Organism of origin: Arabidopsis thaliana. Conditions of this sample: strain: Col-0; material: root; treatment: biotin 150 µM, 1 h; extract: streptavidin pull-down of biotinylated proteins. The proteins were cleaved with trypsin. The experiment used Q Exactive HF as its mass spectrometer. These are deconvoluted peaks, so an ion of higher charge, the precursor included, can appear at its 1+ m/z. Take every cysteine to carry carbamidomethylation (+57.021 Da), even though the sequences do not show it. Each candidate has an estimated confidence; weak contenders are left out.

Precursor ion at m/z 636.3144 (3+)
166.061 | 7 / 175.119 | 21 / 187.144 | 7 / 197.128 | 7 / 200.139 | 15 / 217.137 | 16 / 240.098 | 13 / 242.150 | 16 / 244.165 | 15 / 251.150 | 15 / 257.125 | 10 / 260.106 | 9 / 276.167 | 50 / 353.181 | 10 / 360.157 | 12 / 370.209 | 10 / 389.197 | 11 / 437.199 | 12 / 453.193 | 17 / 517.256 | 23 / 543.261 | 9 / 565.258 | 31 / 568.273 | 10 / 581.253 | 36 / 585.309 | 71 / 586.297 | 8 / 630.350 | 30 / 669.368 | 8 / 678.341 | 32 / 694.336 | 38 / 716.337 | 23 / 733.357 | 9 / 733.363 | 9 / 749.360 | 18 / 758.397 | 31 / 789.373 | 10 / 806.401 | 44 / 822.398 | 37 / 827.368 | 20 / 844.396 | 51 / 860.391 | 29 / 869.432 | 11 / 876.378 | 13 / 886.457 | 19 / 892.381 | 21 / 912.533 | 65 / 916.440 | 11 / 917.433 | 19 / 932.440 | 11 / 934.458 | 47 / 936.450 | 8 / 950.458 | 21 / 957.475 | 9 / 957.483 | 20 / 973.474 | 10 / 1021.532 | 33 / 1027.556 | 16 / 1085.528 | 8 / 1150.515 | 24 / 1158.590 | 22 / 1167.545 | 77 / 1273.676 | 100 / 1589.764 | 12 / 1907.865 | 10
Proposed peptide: AKEQQMQIQQLQM[Oxidation]MR, 45%; else AKEQQMQIQQLQMM[Oxidation]R, 45%; else AKEQQM[Oxidation]QIQQLQMMR, 5%
Observed mass: 1905.921 Da
Ion assignments, taking the likeliest candidate:
175.119  y1
200.139  b2
370.209  internal QIQ
389.197  y3-CH4SO
453.193  y3
517.256  y4-CH4SO
568.273  b5-NH3
581.253  y4
694.336  y5
716.337  b6
758.397  y6-CH4SO
822.398  y6
827.368  b7-NH3
844.396  b7
886.457  y7-CH4SO
950.458  y7
957.483  b8
1085.528  b9